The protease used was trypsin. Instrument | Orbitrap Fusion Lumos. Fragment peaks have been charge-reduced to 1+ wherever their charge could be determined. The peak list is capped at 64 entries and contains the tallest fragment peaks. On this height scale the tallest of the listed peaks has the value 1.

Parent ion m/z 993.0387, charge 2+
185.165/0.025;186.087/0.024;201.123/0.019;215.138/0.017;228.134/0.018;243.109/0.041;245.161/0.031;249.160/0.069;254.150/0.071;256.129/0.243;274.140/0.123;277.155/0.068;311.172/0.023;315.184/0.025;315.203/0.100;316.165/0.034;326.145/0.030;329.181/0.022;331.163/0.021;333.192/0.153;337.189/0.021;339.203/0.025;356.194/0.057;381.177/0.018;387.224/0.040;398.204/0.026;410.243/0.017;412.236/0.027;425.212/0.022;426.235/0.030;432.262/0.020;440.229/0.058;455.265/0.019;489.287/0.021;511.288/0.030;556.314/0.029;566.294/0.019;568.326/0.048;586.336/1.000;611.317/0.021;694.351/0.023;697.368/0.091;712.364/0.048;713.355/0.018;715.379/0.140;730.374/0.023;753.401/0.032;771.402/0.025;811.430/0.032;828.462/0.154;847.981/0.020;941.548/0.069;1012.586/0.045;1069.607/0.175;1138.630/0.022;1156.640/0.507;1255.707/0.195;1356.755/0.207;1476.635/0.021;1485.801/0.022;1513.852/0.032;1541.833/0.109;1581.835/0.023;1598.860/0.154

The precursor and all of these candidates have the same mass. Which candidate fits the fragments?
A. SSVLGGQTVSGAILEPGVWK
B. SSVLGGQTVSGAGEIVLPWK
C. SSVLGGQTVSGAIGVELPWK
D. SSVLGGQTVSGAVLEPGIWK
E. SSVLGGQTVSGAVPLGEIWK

A = SSVLGGQTVSGAILEPGVWK. Matched b and y fragment ions: 17 for A, 12 for B, 13 for C, 12 for D and 12 for E.

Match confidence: 99%
Labelled peaks: [(586.336, "y5"), (1156.640, "y11"), (256.129, "b3-H2O"), (1356.755, "y13"), (1255.707, "y12"), (1069.607, "y10"), (1598.860, "y16"), (828.462, "y7"), (333.192, "y2"), (715.379, "y6"), (274.140, "b3"), (1541.833, "y15"), (697.368, "y6-H2O"), (254.150, "internal PGV"), (941.548, "y8"), (440.229, "internal PGVW"), (356.194, "internal LGGQ"), (712.364, "b8-H2O"), (1012.586, "y9"), (243.109, "internal GGQ"), (387.224, "b4"), (316.165, "y2-NH3"), (811.430, "b9-H2O"), (426.235, "b5-H2O"), (315.184, "y2-H2O"), (186.087, "internal GQ"), (730.374, "b8"), (311.172, "internal QTV-H2O"), (1581.835, "y16-NH3"), (329.181, "internal QTV"), (1138.630, "y11-H2O"), (489.287, "y4"), (611.317, "b7-H2O"), (432.262, "y3"), (201.123, "internal TV"), (228.134, "internal LGG")]